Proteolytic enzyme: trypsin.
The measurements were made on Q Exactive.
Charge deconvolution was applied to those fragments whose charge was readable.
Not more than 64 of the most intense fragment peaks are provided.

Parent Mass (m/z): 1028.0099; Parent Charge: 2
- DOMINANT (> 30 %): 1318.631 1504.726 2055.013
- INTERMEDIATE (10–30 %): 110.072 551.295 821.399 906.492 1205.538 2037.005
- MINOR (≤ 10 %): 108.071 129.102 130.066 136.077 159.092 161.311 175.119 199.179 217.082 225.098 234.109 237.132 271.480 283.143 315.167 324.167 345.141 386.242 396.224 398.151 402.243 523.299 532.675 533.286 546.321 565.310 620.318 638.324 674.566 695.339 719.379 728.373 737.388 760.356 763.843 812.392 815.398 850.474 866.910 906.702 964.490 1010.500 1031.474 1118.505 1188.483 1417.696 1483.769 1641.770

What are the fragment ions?
110.07: immonium H
136.08: immonium Y
175.12: y(1)+
217.08: int(SE)
225.10: int(HS)
237.13: int(VH)
315.17: b(4)+
324.17: int(VHS)
396.22: b(5)-H2O+
402.24: y(3)+
523.30: a(6)+
533.29: b(6)-H2O+
551.30: b(6)+
565.31: y(4)+
620.32: b(7)-H2O+
638.32: b(7)+
719.38: b(8)-H2O+
728.37: y(5)+
737.39: b(8)+
812.39: y(14)-H2O++
815.40: y(6)+
821.40: y(14)++
850.47: b(9)+
1031.47: y(8)+
1118.51: y(9)+
1205.54: y(10)+
1318.63: y(11)+
1417.70: y(12)+
1504.73: y(13)+
1641.77: y(14)+
2055.01: precursor+

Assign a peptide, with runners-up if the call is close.
GSIGVHSVISSSESYYINR
How sure: secure
Other contenders: n/a

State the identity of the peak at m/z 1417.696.
Identity of m/z 1417.696: y(12)+ - the last 12 residues (VISSSESYYINR), charge 1+.